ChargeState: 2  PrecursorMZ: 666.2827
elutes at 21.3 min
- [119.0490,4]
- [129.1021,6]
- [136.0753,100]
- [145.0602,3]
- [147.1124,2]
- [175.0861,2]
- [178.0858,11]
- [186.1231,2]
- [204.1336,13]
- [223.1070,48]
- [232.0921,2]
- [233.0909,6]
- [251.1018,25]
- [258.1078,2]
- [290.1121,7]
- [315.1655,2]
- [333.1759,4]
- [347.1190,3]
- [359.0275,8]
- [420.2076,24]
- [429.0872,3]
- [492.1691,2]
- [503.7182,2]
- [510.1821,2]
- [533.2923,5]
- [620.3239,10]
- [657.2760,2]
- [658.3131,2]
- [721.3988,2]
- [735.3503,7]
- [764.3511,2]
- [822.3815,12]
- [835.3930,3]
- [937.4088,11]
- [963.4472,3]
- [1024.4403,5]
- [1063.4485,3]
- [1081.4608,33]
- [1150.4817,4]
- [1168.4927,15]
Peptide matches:
* YSGSDSDSISEGK 0.99
Error: -1.2 ppm
Matched intensity: 90%
Cleavages seen: 12 of 12
Protein: Chromodomain-helicase-DNA-binding protein 1 (CHD1, O14646)
Position in protein: 1095-1107
Measured neutral mass: 1330.551 Da
Residues the ladder does not order: none
Peak identities: 147.1124 y1; 204.1336 y2; 333.1759 y3; 420.2076 y4; 533.2923 y5; 620.3239 y6; 735.3503 y7; 822.3815 y8; 937.4088 y9; 1024.4403 y10; 1081.4608 y11; 1168.4927 y12; 251.1018 b2; 510.1821 b5; 129.1021 y1-18; 186.1231 y2-18; 315.1655 y3-18; 503.7182 y10-18^2; 1063.4485 y11-18; 1150.4817 y12-18; 233.0909 b2-18; 290.1121 b3-18; 492.1691 b5-18; 223.1070 a2; 657.2760 prec-18^2; 145.0602 internal SG; 232.0921 internal SGS; 347.1190 internal SGSD; 136.0753 imm. Y

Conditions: This sample is of Homo sapiens origin. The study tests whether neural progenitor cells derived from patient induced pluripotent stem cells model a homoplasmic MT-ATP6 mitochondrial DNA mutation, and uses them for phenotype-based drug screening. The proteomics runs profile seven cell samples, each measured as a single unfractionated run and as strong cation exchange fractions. Digestion protease: trypsin. Tandem mass spectra were obtained by HCD.